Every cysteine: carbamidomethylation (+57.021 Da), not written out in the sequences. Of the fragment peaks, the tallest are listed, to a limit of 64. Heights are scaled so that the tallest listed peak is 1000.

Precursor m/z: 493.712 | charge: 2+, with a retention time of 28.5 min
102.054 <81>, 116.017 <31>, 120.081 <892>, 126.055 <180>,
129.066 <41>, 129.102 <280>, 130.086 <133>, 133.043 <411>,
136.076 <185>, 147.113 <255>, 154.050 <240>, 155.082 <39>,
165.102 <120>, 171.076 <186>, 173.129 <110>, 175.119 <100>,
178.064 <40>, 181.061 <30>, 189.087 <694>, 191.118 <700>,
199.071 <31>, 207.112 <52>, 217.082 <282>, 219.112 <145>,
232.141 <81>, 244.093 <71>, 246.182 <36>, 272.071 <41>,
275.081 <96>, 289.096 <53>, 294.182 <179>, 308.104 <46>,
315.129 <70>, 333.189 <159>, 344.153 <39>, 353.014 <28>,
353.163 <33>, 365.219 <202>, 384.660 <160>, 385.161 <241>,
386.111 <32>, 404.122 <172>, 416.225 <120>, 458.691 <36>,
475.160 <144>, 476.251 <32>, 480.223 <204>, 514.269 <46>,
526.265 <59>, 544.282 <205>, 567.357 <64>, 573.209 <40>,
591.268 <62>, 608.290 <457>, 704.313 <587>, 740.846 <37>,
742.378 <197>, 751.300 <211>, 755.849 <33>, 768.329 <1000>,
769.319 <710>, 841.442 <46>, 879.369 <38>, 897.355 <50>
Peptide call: AFCQM(ox)TGR, probability 0.99
Share of listed intensity explained: 33%
Ions assigned: 120.081 -> imm. F, 133.043 -> imm. C(cam), 175.119 -> y1, 191.118 -> a2, 219.112 -> b2, 232.141 -> y2, 333.189 -> y3, 384.660 -> y6^2, 416.225 -> y4-CH4SO, 480.223 -> y4, 544.282 -> y5-CH4SO, 704.313 -> y6-CH4SO

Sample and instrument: Organism(s): Drosophila melanogaster. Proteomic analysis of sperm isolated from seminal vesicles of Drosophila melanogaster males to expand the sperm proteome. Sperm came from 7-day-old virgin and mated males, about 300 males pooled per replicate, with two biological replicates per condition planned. Protease used: trypsin. Instrument: Q Exactive.